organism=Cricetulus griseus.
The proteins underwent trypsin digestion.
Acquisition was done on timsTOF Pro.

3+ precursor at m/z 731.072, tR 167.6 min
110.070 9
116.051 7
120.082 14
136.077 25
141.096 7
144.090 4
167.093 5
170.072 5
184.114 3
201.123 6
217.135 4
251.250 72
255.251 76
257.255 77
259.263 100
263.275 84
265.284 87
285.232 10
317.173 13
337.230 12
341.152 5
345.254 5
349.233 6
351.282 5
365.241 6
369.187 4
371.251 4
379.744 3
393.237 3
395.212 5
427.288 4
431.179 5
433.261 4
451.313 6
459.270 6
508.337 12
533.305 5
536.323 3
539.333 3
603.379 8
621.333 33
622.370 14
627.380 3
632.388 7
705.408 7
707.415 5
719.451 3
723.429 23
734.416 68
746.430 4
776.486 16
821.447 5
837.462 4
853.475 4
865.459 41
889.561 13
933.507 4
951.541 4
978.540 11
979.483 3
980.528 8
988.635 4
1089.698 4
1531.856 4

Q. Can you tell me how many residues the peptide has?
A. It has 15 residues.

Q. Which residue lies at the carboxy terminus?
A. It is lysine (K).

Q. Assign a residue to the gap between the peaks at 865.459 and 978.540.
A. Gap of 113.081 observed, consistent with residue mass 113.084 for leucine or isoleucine (L/I).

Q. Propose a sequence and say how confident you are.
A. [TMTpro]-GAMGIMLVYDITNGK[TMTpro]
Probability correct: 0.99

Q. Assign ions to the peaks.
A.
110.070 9 ?
116.051 7 ?
120.082 14 ?
136.077 25 imm Y
141.096 7 ?
144.090 4 ?
167.093 5 ?
170.072 5 ?
184.114 3 ?
201.123 6 ?
217.135 4 ?
251.250 72 ?
255.251 76 ?
257.255 77 ?
259.263 100 ?
263.275 84 ?
265.284 87 ?
285.232 10 ?
317.173 13 ?
337.230 12 ?
341.152 5 ?
345.254 5 ?
349.233 6 ?
351.282 5 ?
365.241 6 ?
369.187 4 ?
371.251 4 ?
379.744 3 ?
393.237 3 ?
395.212 5 ?
427.288 4 ?
431.179 5 ?
433.261 4 ?
451.313 6 ?
459.270 6 ?
508.337 12 y2
533.305 5 ?
536.323 3 ?
539.333 3 ?
603.379 8 ?
621.333 33 b4
622.370 14 ?
627.380 3 ?
632.388 7 ?
705.408 7 ?
707.415 5 ?
719.451 3 ?
723.429 23 y4
734.416 68 b5
746.430 4 ?
776.486 16 ?
821.447 5 ?
837.462 4 a6
853.475 4 ?
865.459 41 b6
889.561 13 ?
933.507 4 ?
951.541 4 y6
978.540 11 b7
979.483 3 ?
980.528 8 ?
988.635 4 ?
1089.698 4 ?
1531.856 4 ?

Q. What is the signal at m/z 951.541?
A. Identity of m/z 951.541: y6 - the last 6 residues (DITNGK), charge 1+.

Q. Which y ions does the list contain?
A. y2, y4 and y6.

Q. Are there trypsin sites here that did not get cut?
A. There are none.